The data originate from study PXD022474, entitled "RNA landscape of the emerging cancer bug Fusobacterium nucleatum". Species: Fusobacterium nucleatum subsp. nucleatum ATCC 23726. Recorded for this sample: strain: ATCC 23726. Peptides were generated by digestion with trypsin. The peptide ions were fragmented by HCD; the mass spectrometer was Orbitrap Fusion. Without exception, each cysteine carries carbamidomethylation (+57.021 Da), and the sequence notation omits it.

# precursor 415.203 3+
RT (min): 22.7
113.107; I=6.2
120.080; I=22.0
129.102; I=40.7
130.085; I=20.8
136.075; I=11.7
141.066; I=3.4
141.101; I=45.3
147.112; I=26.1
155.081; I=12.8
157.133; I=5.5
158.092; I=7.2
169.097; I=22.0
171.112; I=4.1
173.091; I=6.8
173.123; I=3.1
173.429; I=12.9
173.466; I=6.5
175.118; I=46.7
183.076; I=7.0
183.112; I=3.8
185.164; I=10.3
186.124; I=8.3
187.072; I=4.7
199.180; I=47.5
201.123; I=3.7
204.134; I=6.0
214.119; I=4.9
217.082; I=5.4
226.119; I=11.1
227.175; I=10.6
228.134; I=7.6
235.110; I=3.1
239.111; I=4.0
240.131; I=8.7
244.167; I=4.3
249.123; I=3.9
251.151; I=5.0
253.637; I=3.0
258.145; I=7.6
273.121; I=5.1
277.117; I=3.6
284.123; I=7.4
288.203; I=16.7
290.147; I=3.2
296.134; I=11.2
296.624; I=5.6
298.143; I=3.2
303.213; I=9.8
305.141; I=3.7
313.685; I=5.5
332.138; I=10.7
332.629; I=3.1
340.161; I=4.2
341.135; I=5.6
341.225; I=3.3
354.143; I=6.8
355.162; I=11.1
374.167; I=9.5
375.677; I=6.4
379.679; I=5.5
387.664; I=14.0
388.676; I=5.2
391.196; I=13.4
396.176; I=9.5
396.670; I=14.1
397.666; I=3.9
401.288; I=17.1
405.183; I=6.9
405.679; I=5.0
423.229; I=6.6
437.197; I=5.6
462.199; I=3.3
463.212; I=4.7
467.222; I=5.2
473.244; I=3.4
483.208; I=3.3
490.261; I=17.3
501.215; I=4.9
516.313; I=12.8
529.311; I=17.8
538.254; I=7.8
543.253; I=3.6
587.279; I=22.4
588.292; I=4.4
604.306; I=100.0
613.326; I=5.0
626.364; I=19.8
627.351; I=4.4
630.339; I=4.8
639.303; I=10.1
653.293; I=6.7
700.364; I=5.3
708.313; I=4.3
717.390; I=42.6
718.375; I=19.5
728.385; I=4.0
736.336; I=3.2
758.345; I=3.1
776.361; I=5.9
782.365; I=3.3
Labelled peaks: immonium F at 120.080; y1-H2O at 129.102; y1-NH3 at 130.085; a2 at 141.101; y1 at 147.112; b2 at 169.097; b3 at 226.119; y2-H2O at 258.145; b4 at 355.162; y6-H2O 2+ at 379.679; y6 2+ at 388.676; y3 at 423.229; y4 at 538.254; y5 at 639.303; y6-H2O at 758.345; y6 at 776.361
Proposed peptide: [Delta:H(2)C(2)]-AAGEIHTDFEK, more likely than not
Observed mass: 1242.587 Da